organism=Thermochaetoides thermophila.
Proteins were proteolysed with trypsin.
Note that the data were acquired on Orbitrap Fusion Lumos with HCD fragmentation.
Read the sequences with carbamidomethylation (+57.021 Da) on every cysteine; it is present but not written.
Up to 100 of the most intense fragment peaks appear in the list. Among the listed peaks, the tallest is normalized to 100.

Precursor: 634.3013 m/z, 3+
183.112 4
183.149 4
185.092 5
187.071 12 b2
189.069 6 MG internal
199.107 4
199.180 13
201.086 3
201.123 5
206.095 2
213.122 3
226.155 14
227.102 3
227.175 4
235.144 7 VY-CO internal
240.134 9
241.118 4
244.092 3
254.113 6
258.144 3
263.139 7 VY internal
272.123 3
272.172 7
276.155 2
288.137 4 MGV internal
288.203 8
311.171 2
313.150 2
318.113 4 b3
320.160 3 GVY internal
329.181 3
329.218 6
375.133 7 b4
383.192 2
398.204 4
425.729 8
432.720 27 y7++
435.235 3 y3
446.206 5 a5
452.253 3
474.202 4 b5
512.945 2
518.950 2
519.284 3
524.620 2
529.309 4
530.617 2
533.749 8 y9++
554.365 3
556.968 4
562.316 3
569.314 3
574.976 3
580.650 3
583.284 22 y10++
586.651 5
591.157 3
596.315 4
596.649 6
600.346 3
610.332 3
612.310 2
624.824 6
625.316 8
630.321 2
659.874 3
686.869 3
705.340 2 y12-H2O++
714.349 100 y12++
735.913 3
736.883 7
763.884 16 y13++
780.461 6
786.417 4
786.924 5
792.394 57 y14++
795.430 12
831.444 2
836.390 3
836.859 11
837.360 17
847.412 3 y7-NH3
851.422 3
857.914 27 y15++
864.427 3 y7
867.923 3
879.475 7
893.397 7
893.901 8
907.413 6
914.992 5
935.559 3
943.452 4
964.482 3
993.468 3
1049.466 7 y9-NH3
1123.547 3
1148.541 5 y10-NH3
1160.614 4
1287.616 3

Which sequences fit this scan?
GEMGVYVVSDGSERPYR
Confidence in the match: 0.99

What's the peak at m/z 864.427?
Peak at m/z 864.427, assigned y7: the last 7 residues (GSERPYR), charge 1+.